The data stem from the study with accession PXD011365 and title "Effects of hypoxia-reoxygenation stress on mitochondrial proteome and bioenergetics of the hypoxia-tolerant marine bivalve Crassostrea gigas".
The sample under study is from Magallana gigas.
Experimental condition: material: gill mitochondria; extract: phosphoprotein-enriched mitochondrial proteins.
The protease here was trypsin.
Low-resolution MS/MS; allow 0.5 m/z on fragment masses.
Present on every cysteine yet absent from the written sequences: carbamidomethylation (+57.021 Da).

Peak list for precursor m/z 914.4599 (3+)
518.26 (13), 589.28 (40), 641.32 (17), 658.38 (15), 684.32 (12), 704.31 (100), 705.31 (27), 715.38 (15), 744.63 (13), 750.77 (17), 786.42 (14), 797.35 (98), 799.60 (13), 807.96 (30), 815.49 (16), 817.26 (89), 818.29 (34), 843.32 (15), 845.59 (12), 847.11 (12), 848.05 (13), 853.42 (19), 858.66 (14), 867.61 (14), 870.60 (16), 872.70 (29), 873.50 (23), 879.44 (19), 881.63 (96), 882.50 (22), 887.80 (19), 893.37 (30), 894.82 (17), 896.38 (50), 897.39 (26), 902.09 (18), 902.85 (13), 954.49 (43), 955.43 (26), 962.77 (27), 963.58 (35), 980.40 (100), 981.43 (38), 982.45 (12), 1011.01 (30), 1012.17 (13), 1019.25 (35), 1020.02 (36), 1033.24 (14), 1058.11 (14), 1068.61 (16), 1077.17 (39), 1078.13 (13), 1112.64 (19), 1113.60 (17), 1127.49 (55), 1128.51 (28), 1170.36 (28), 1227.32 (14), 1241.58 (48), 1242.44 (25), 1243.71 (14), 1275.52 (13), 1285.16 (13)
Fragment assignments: y4 = 518.26 | y5 = 589.28 | y6 = 704.31 | y7 = 817.26 | y8 = 980.40 | y9 = 1127.49 | y10 = 1241.58 | b6 = 658.38 | b7 = 786.42 | b14^2 = 807.96 | b15^2 = 881.63 | b17^2 = 1020.02 | b18^2 = 1077.17 | b19^2 = 1112.64 | b20^2 = 1170.36 | b6-NH3 = 641.32 | y6 isotope = 705.31 | y7 isotope = 818.29 | y8 isotope = 981.43 | y9 isotope = 1128.51 | y10 isotope = 1242.44
Hits: {"GELMNIKPFEDLLNFYIDADDLR": 0.90}
Modifications: none; Bonds covered: 10 of 22; Observed mass: 2740.358 Da; Stretches of unproven order: G1-I6, P8-L13, D21-R23